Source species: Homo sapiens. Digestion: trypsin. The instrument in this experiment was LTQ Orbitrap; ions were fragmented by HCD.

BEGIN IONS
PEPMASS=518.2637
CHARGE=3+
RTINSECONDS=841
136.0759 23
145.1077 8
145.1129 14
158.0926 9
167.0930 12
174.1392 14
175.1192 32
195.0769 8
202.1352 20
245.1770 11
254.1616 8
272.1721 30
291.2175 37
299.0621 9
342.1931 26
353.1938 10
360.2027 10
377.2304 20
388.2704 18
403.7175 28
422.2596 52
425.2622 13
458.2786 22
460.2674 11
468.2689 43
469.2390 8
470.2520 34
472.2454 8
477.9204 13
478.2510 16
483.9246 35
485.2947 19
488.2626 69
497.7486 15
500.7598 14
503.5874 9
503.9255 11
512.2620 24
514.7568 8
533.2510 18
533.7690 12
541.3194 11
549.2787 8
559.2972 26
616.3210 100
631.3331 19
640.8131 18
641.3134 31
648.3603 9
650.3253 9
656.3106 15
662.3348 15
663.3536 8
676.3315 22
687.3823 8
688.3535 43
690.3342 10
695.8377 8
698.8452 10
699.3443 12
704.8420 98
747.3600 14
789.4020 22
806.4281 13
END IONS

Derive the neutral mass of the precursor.
With 1.00728 as the proton mass, (m/z − 1.00728) × 3 = 1551.769 Da.

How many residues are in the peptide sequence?
A total of 14 residues.

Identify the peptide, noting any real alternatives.
(+144.10)-GASQAGMTGYGRPR
Estimated confidence: confident
Could also be: none found

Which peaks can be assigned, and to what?
b(6) 616.3210 | b(4) 488.2626 | y(6)-NH3 688.3535 | y(4)-NH3 468.2689 | b(4)-H2O 470.2520 | y(1) 175.1192 | b(12)^2+ 641.3134 | y(2) 272.1721 | y(7)^2+ 403.7175 | b(3)-H2O 342.1931 | b(5) 559.2972 | prec-H2O^3+ 512.2620 | imm(Y) 136.0759 | y(13)^2+ 676.3315 | y(7)-NH3 789.4020 | y(5)-NH3 631.3331 | y(4) 485.2947 | y(12)^2+ 640.8131 | y(9)^2+ 497.7486 | b(7) 747.3600 | y(7) 806.4281 | a(4) 460.2674 | b(3) 360.2027 | y(6)^2+ 353.1938 | y(1)-NH3 158.0926 | y(5) 648.3603 | y(8)^2+ 469.2390 | y(2)-H2O 254.1616

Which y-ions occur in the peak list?
y1, y2, y4, y5, y6, y7, y8, y9, y12 and y13.

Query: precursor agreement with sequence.
Against the calculated m/z of 518.2639, the error is -0.3 ppm.

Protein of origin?
Transgelin (TAGLN, Q01995), residues 184 to 197.

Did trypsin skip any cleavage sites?
The peptide contains none.